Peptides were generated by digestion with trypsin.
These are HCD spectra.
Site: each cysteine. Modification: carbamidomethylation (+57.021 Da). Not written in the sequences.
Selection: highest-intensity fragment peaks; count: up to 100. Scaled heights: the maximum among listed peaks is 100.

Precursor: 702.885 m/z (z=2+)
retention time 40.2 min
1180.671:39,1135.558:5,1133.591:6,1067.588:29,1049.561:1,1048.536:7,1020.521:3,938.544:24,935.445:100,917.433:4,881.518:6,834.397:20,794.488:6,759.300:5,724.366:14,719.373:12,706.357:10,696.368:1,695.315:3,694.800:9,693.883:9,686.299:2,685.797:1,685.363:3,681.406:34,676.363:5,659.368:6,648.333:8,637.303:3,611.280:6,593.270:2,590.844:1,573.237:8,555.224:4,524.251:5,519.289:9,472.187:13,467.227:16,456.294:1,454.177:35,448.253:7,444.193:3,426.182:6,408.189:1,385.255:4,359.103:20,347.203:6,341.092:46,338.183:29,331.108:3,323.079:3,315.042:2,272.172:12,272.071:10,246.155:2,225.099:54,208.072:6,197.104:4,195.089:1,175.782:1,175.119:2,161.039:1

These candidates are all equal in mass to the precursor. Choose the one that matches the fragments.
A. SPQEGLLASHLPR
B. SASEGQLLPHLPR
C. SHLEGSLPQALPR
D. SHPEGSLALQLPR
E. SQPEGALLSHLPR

Option C: SHLEGSLPQALPR. The b and y ion matches total 6 for A, 6 for B, 20 for C, 9 for D and 6 for E.

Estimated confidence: 99%
Assignments:
- 175.119: y1
- 272.172: y2
- 385.255: y3
- 456.294: y4
- 681.406: y6
- 794.488: y7
- 881.518: y8
- 938.544: y9
- 1067.588: y10
- 1180.671: y11
- 590.844: y11++
- 659.368: y12++
- 225.099: b2
- 338.183: b3
- 467.227: b4
- 524.251: b5
- 611.280: b6
- 724.366: b7
- 1020.521: b10
- 1133.591: b11
- 593.270: b6-H2O
- 706.357: b7-H2O
- 197.104: a2
- 696.368: a7
- 693.883: precursor-H2O++